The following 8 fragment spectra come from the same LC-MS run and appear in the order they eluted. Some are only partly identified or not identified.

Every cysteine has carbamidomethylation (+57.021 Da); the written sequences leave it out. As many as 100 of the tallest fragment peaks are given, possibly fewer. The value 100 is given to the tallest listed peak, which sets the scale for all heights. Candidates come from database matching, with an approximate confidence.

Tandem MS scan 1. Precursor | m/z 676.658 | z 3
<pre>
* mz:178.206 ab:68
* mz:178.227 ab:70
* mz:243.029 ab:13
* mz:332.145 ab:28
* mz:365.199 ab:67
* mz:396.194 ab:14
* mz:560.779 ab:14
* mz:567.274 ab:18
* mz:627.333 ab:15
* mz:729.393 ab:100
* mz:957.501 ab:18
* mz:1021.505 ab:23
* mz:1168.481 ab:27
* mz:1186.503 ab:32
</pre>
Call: ETKPEPMEEDLPENK(gg)K
Estimated confidence: about even
Labelled peaks:
* 729.39 = y5
* 365.20 = y5(2+)
* 1186.50 = b10
* 1168.48 = b10-H2O
* 957.50 = y7
* 567.27 = b5-H2O

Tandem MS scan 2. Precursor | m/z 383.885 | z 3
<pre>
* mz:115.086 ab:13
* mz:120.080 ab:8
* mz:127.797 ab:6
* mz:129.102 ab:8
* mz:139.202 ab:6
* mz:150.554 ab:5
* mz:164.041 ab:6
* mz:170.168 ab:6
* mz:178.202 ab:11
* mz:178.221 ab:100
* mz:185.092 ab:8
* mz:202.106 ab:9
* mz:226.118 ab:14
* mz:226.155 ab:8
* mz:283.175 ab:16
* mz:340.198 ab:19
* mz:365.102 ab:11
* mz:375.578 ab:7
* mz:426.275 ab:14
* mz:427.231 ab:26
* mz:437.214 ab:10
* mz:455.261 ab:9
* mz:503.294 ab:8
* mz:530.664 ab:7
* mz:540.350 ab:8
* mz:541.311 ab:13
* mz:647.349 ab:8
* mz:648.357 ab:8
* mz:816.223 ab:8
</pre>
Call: K(gg)FLPLFDR
Estimated confidence: highly likely
Labelled peaks:
* 437.21 = y3
* 120.08 = immonium F
* 647.35 = y5
* 503.29 = b3

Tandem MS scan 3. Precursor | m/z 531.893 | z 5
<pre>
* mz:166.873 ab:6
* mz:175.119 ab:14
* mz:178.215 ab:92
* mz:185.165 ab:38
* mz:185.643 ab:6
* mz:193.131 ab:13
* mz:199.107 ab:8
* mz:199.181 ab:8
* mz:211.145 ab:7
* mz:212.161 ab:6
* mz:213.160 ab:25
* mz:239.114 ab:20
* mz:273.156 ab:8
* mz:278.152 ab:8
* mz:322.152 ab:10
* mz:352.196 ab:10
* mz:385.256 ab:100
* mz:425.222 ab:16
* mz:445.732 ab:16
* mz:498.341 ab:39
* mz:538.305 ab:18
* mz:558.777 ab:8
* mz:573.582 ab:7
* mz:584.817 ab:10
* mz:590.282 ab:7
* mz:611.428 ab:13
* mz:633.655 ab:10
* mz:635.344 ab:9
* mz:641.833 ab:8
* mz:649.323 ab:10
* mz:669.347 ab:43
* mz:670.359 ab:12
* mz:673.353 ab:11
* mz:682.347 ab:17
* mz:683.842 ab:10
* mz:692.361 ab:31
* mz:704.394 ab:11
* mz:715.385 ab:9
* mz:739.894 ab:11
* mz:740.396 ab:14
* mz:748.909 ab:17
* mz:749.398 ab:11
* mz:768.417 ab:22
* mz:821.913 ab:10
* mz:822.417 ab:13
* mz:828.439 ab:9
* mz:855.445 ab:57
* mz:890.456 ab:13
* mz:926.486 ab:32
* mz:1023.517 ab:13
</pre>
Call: THLSLSHNPEQK(gg)GVPTGFILPIR
Estimated confidence: highly likely
Labelled peaks:
* 385.26 = y3
* 498.34 = y4
* 239.11 = b2
* 682.35 = b18(3+)
* 445.73 = b8(2+)
* 175.12 = y1
* 611.43 = y5
* 193.13 = y3(2+)
* 822.42 = b14(2+) isotope
* 890.46 = b8
* 821.91 = b14(2+)
* 352.20 = b3
* 558.78 = b10(2+)

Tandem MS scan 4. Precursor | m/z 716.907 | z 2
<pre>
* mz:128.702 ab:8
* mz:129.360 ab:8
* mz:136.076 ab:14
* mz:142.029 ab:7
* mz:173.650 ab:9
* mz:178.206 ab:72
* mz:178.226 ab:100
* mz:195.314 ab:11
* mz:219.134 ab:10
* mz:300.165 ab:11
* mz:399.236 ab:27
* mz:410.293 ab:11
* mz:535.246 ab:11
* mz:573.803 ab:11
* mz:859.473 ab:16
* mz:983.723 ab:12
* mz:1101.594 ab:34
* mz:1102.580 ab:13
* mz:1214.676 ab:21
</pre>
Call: GK(gg)VPVTYLELLS
Estimated confidence: highly likely
Labelled peaks:
* 1101.59 = b9
* 399.24 = b3
* 1214.68 = b10
* 859.47 = b7
* 136.08 = immonium Y
* 300.17 = b2
* 219.13 = y2

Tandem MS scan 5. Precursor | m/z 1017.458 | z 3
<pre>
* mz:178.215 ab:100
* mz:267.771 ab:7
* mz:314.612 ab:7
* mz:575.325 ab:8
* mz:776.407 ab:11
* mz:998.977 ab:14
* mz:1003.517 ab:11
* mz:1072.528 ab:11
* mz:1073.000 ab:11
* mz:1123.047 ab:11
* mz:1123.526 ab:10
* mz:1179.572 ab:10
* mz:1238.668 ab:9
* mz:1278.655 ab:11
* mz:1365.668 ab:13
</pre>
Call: GSDCCLLTFSVDDSQSFQNLSNWK(gg)K
Estimated confidence: highly likely
Labelled peaks:
* 998.98 = y16(2+)
* 1365.67 = y10
* 1003.52 = y7
* 776.41 = y5
* 1123.05 = y18(2+)
* 1278.66 = y9
* 1179.57 = y19(2+)
* 575.33 = y3

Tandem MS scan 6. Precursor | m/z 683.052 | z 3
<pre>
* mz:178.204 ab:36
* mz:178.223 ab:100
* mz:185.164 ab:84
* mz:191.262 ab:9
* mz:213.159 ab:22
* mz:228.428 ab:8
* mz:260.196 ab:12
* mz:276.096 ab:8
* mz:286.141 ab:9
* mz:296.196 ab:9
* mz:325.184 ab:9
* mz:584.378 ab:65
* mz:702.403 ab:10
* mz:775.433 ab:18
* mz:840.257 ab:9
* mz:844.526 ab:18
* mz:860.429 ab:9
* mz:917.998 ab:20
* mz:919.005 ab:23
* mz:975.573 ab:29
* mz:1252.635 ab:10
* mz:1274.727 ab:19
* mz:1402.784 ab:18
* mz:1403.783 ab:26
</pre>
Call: IVGDLFGAGK(gg)MFLPQVIK
Estimated confidence: highly likely
Labelled peaks:
* 185.16 = a2
* 584.38 = y5
* 975.57 = y8
* 1403.78 = y12 isotope
* 213.16 = b2
* 918.00 = y16(2+)
* 1274.73 = y10
* 844.53 = y7
* 1402.78 = y12
* 775.43 = y13(2+)
* 260.20 = y2
* 325.18 = int. PQV
* 286.14 = int. GDL

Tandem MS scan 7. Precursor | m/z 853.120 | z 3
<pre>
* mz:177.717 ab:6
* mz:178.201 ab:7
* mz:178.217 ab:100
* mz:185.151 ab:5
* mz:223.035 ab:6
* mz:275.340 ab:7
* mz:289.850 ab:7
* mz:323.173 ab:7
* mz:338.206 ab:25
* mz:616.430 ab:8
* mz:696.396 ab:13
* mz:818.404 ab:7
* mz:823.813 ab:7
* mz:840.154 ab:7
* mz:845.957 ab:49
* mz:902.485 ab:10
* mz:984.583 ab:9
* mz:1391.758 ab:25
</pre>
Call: (pyro)-QLLAEESLPTTPFYFILGK(gg)HR
Estimated confidence: highly likely
Labelled peaks:
* 845.96 = y13(2+)
* 1391.76 = y10
* 338.21 = b3
* 696.40 = y10(2+)
* 902.49 = y14(2+)
* 984.58 = y7

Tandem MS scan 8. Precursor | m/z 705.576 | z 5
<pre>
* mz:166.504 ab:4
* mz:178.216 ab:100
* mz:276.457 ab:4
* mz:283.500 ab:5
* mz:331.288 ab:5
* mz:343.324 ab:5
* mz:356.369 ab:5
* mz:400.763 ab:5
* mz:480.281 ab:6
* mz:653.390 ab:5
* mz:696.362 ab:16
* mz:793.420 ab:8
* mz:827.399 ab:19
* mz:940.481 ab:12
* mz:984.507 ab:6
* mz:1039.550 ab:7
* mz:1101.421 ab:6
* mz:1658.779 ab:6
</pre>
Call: SK(gg)PIIAEPEIHGAQPLDGVTGFLVLMSEGLYK
Estimated confidence: highly likely
Labelled peaks:
* 827.40 = y7
* 696.36 = y6
* 940.48 = y8
* 793.42 = b14(2+)
* 1039.55 = y9
* 480.28 = y4
* 984.51 = b18(2+)
* 653.39 = b5

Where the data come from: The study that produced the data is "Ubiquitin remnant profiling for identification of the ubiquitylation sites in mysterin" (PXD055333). Biological source: Homo sapiens. Sample details: strain: HEK293T; material: cells; genotype: mysterin wild type overexpression; extract: K-ε-GG ubiquitin remnant peptide enrichment. Digestion of the proteins employed trypsin. These are HCD spectra acquired on Orbitrap Fusion Lumos.